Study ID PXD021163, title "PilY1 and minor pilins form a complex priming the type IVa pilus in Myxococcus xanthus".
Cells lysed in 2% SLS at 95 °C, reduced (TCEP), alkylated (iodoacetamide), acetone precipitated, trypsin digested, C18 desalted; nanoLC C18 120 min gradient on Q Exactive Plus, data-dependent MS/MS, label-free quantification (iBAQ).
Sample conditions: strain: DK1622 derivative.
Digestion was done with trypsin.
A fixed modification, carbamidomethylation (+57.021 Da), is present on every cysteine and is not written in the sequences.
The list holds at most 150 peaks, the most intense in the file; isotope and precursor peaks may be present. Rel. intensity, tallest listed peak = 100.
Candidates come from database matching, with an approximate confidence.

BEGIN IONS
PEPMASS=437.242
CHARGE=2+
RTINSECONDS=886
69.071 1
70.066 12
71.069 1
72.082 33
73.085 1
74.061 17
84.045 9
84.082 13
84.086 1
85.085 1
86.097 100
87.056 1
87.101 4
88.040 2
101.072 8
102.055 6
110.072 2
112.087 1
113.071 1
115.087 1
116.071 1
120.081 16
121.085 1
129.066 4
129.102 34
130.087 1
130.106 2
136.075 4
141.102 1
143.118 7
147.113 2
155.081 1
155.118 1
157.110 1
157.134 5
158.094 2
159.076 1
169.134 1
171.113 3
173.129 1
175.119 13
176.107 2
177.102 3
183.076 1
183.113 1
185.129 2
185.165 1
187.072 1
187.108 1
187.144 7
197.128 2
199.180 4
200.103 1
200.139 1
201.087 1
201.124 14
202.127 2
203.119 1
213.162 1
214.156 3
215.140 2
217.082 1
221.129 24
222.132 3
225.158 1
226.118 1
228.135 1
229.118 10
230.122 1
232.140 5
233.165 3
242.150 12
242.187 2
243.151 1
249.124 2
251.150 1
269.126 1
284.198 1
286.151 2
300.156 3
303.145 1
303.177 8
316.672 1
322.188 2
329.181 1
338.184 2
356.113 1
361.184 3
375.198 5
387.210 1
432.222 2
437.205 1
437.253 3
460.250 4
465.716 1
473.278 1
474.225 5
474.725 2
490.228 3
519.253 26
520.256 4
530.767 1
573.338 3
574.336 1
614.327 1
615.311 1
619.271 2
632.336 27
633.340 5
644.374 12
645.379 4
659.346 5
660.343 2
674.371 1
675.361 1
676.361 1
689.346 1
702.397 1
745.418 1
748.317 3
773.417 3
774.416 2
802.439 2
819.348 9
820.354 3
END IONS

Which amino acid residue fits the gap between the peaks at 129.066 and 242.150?
Gap: 113.084 | Match: leucine or isoleucine (L/I) | Residue mass: 113.084

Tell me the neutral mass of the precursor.
M = (m/z − 1.00728) × 2 = 872.469 Da.

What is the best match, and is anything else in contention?
AGILSEQR
How sure: 0.99

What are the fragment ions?
86.097 (imm. L/I), 632.336 (y5), 519.253 (y4), 175.119 (y1), 242.150 (b3), 84.045 (imm. E-H2O), 303.177 (y2), 101.072 (a2), 102.055 (imm. E), 633.340 (y5 M+1), 129.066 (b2), 87.101 (imm. L/I M+1), 520.256 (y4 M+1), 214.156 (a3), 432.222 (y3), 158.094 (y1-NH3), 802.439 (y7), 286.151 (y2-NH3), 112.087 (imm. R-NH3), 243.151 (b3 M+1), 615.311 (y5-NH3), 745.418 (y6), 316.672 (y5(2+)), 614.327 (y5-H2O), 284.198 (internal GIL), 157.110 (y1-H2O)
Likely co-fragmented peptide: VEALVEGR (2+, m/z 436.75): 229.118 (b2), 232.140 (y2), 300.156 (b3), 361.184 (y3), 460.250 (y4), 573.338 (y5), 644.374 (y6), 773.417 (y7)